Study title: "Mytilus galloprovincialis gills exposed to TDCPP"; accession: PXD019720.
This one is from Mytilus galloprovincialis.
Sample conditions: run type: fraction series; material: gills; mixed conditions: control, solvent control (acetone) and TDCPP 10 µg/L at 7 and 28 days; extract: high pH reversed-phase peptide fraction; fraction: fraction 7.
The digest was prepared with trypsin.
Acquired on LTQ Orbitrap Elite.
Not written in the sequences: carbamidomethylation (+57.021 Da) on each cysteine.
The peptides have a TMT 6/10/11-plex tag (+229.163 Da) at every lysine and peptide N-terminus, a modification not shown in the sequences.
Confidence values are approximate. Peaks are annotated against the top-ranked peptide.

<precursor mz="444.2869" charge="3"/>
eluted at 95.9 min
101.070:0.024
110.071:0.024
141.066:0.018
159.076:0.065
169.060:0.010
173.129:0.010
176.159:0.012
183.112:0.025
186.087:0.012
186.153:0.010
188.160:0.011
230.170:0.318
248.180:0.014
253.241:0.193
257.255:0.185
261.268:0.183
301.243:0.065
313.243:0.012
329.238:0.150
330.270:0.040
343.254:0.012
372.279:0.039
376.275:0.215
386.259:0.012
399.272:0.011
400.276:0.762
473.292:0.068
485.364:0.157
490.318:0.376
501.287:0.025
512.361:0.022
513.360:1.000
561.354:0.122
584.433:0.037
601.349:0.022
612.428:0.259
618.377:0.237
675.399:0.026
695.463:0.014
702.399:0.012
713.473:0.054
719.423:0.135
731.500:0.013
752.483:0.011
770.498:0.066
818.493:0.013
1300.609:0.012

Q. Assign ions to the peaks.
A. 376.275 = y(1); 490.318 = y(2); 561.354 = y(3); 618.377 = y(4); 719.423 = y(5); 818.493 = y(6); 329.238 = b(1); 400.276 = b(2); 513.360 = b(3); 612.428 = b(4); 713.473 = b(5); 770.498 = b(6); 473.292 = y(2)-NH3; 601.349 = y(4)-NH3; 702.399 = y(5)-NH3; 695.463 = b(5)-H2O; 752.483 = b(6)-H2O; 301.243 = a(1); 372.279 = a(2); 485.364 = a(3); 584.433 = a(4); 141.066 = internal-TG-H2O; 159.076 = internal-TG; 186.087 = internal-AN; 230.170 = whole tag

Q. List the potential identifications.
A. VAIVTGANK - 99%

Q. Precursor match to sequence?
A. Error in ppm: +0.2 (calculated m/z 444.2868).

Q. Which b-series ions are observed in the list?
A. b1, b2, b3, b4, b5 and b6.